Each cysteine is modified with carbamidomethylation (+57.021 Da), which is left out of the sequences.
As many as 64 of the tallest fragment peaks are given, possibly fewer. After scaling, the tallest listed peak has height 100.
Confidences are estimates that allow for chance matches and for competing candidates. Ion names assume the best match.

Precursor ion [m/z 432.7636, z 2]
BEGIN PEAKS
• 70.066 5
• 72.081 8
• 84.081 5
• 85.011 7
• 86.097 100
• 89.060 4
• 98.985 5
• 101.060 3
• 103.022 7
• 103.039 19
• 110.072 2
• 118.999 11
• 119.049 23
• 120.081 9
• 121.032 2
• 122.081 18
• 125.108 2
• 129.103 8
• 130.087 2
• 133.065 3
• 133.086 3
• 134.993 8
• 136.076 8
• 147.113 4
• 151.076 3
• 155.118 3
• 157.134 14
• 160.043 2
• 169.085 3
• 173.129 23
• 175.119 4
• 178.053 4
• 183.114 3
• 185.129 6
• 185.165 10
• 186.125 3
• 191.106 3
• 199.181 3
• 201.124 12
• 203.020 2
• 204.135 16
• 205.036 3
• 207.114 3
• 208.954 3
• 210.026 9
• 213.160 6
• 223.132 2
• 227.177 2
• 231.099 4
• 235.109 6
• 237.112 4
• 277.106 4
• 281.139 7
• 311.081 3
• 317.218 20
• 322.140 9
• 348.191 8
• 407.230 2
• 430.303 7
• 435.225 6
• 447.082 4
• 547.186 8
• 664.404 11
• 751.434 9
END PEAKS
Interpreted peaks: 84.081 -> immonium K-NH3, 86.097 -> immonium L/I, 120.081 -> immonium F, 129.103 -> y1-H2O, 130.087 -> y1-NH3, 147.113 -> y1, 173.129 -> a2, 183.114 -> b2-H2O, 186.125 -> y2-H2O, 199.181 -> internal-IL-CO, 201.124 -> b2, 204.135 -> y2, 207.114 -> internal-SF-CO, 227.177 -> internal-IL, 235.109 -> internal-SF, 317.218 -> y3, 322.140 -> internal-SSF, 348.191 -> internal-SFI, 407.230 -> a4, 430.303 -> y4, 435.225 -> b4, 664.404 -> y6, 751.434 -> y7
Interpretation: LSSFILGK
How sure: very strong, 99%
Modified residues: none; Chemical formula: C41H69N9O11; Monoisotopic mass: 863.5117 Da; Mass error: +1.1 ppm; Matched intensity: 52%; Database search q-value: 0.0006; From protein: ERAD-associated E3 ubiquitin-protein ligase DOA10 (SSM4, P40318); Species: Saccharomyces cerevisiae; Stretches of unproven order: S3-F4

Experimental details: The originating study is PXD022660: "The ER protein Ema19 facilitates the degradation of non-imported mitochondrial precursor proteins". Species in the dataset: Chlamydomonas reinhardtii and Saccharomyces cerevisiae. Sample conditions: material: cell lysate; medium: full medium with 2% glucose; extract: GFP-Trap co-immunoprecipitation, on-bead tryptic digest. Protein cleavage by trypsin. Spectra from Q Exactive HF. The peak lists were processed by MaxQuant, which moves fragments of known charge to their 1+ m/z.